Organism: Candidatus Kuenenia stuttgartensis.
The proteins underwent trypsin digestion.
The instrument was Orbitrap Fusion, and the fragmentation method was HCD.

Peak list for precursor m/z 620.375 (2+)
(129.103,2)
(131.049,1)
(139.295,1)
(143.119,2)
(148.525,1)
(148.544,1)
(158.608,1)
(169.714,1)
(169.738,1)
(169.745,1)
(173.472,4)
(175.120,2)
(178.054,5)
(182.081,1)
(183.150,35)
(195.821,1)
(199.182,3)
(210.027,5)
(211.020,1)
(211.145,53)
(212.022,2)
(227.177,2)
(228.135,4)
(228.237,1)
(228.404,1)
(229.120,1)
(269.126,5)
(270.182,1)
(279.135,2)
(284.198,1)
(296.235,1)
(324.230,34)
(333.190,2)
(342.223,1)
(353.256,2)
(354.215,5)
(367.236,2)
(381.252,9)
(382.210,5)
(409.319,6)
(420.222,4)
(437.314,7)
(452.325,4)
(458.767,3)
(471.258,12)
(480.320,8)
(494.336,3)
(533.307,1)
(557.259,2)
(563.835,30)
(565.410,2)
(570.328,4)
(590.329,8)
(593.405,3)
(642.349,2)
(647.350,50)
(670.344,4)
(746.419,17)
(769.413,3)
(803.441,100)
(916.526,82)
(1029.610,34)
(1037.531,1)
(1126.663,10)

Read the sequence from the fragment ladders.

Charge 2+ and m/z 620.375 put the neutral mass of the precursor at 1238.735 Da.

y series, read from the C-terminus, beginning at water plus a proton (19.018):
y1 175.120: +156.102 = R
y3 333.190: +158.070 = a mass that would fit A + S, or G + T
y4 420.222: +87.032 = S
y5 533.307: +113.085 = L/I
y6 590.329: +57.022 = G
y7 647.350: +57.021 = G
y8 746.419: +99.069 = V
y9 803.441: +57.022 = G
y10 916.526: +113.085 = L/I
y11 1029.610: +113.084 = L/I
y12 1126.663: +97.053 = P
MH+ exceeds the last y ion by 113.08, corresponding to L/I

Reading from the N-terminal end, the b series starts at a proton (1.007):
b2 211.145: +210.138 = a mass that would fit L/I + P
b3 324.230: +113.085 = L/I
b4 437.314: +113.084 = L/I
b5 494.336: +57.022 = G
b6 593.405: +99.069 = V

Sequence with mass gaps: LPLLGVGGLS<158.070>R. I and L are not distinguished.

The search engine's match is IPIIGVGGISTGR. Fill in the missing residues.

158.070: TG, 158.069 by calculation
The peptide's calculated mass is 1238.735 Da.

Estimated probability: 0.99
Labelled peaks: 803.44 is y9+ | 916.53 is y10+ | 211.15 is b2+ | 647.35 is y7+ | 183.15 is a2+ | 1029.61 is y11+ | 324.23 is b3+ | 563.84 is y12++ | 746.42 is y8+ | 1126.66 is y12+ | 381.25 is int PIIG | 590.33 is y6+ | 480.32 is int PIIGV | 437.31 is b4+ | 409.32 is a4+ | 420.22 is y4+ | 228.14 is int GGI | 199.18 is int II-CO | 494.34 is b5+ | 458.77 is y10++ | 593.41 is b6+ | 565.41 is a6+ | 333.19 is y3+ | 227.18 is int II | 175.12 is y1+ | 533.31 is y5+ | 284.20 is int IIG | 296.24 is a3+ | 270.18 is int IGV